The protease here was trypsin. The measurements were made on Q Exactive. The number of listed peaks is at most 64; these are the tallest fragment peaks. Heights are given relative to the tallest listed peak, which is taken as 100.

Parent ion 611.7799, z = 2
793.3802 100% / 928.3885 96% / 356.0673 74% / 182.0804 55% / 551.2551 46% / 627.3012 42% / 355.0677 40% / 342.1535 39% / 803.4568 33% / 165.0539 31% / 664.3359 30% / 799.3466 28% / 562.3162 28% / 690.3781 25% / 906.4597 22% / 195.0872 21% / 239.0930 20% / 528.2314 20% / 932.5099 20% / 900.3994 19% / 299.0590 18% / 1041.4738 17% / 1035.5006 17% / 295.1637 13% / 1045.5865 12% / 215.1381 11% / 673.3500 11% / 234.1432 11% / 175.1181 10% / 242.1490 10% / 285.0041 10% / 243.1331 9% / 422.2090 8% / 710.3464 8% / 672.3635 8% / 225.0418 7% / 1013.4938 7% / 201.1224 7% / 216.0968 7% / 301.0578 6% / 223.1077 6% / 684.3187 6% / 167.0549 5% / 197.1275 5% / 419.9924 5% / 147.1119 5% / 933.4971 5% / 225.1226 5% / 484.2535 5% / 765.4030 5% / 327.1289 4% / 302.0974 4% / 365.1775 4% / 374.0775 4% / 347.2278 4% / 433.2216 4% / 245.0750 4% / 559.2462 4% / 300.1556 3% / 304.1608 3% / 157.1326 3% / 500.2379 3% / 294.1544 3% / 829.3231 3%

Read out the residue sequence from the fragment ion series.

The precursor has m/z 611.7799 and charge 2+, which gives a neutral mass of 1221.545 Da.

b-ion series, N-terminus onward, starting at 1.007 (a proton):
b2 195.0872: +194.0799 = maybe G + H; order not shown
b3 342.1535: +147.0663 = F
b4 528.2314: +186.0779 = W
b5 627.3012: +99.0698 = V
b6 684.3187: +57.0175 = G
b7 799.3466: +115.0279 = D
b8 928.3885: +129.0419 = E
b9 1041.4738: +113.0853 = L/I
The last b ion falls 163.07 short of MH+ minus water, which corresponds to Y

That gives [194.0799]FWVGDELY; these steps do not settle the rest. Leu and Ile weigh the same, so both are written L.

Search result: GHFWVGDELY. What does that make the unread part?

- GH: calculated 194.080, observed 194.0799
The peptide's calculated mass is 1221.545 Da.

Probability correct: 99%
What each peak is:
m/z 182.08: y_1
m/z 195.09: b_2
m/z 295.16: y_2
m/z 302.10: internal GDE
m/z 342.15: b_3
m/z 433.22: internal FWV
m/z 500.24: a_4
m/z 528.23: b_4
m/z 627.30: b_5
m/z 684.32: b_6
m/z 799.35: b_7
m/z 900.40: a_8
m/z 928.39: b_8
m/z 1041.47: b_9